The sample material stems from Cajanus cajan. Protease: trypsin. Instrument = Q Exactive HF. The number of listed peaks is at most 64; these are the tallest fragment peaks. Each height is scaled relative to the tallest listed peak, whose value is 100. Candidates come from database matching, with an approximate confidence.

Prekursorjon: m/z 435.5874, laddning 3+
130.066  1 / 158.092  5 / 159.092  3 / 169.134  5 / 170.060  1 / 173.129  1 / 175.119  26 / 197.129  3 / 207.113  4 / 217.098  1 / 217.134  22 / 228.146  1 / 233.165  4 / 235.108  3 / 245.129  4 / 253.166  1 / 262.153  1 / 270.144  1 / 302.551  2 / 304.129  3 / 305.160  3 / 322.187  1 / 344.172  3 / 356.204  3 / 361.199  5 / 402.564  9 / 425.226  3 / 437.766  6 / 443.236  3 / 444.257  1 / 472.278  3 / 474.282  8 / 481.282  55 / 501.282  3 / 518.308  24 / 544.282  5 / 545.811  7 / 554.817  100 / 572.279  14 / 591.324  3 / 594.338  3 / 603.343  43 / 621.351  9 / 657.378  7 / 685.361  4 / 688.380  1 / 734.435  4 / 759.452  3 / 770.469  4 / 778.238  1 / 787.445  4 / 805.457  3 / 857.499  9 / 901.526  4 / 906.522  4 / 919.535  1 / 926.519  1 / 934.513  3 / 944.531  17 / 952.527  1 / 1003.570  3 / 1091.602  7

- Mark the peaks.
  158.092: y1-NH3, 169.134: a2, 175.119: y1, 197.129: b2, 207.113: int(FS-CO), 217.098: int(FS-H2O), 217.134: int(PF-CO), 235.108: int(FS), 245.129: int(PF), 305.160: y2-NH3, 322.187: y2, 402.564: y10 3+, 437.766: y7 2+, 444.257: int(SSLR), 472.278: y8-H2O 2+, 481.282: y8 2+, 501.282: y4-NH3, 518.308: y4, 545.811: y9-H2O 2+, 554.817: y9 2+, 594.338: y10-H2O 2+, 603.343: y10 2+, 657.378: y5-NH3, 688.380: int(PFSSLR), 759.452: a7, 770.469: y6-NH3, 787.445: b7, 857.499: y7-NH3, 944.531: y8-NH3, 1091.602: y9-NH3

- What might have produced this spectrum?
  VPFSSLRPVFR (confident, 99%)
Probable co-eluting peptide: RAQSELFIWR, charge 3, m/z 435.91; its peaks: 228.146: b2, 356.204: b3, 361.199: y2, 443.236: b4, 474.282: y3, 572.279: b5, 621.351: y4, 685.361: b6, 734.435: y5